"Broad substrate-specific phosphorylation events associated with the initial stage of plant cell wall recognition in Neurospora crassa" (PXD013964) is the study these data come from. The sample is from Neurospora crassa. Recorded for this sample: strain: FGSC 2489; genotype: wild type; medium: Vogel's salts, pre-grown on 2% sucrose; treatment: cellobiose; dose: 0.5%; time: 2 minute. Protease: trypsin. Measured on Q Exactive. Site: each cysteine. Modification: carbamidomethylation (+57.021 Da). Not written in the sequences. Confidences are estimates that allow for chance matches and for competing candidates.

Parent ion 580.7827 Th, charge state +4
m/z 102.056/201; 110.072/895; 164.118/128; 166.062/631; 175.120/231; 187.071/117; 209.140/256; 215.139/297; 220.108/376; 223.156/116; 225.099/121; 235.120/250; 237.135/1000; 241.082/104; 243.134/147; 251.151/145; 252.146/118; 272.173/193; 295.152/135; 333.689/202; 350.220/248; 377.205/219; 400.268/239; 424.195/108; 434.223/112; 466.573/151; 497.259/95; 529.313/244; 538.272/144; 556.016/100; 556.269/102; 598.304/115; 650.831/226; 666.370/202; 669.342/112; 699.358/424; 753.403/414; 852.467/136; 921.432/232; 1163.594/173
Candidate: VHLEGEEEPHSSHVSHEKPR, probability 99%
Mods: none; Calculated mass: 2319.0992 Da; Precursor error: +1.1 ppm; Share of listed intensity explained: 78%; Protein's organism: Neurospora crassa; Precursor neutral mass: 2319.102 Da; Stretches of unproven order: G5-E8, S11-H13
Annotated peaks:
m/z 175.120: y1
m/z 272.173: y2
m/z 400.268: y3
m/z 529.313: y4
m/z 666.370: y5
m/z 333.689: y5^2+
m/z 753.403: y6
m/z 377.205: y6^2+
m/z 852.467: y7
m/z 1163.594: y10
m/z 650.831: y11^2+
m/z 434.223: y11^3+
m/z 699.358: y12^2+
m/z 466.573: y12^3+
m/z 921.432: y16^2+
m/z 556.016: y19^4+
m/z 237.135: b2
m/z 350.220: b3
m/z 209.140: a2
m/z 187.071: internal-EG
m/z 215.139: internal-LE-CO
m/z 223.156: internal-HL-CO
m/z 225.099: internal-HS
m/z 235.120: internal-PH
m/z 243.134: internal-LE
m/z 251.151: internal-HL
m/z 102.056: immonium E
m/z 110.072: immonium H
m/z 556.269: y19^4+ isotope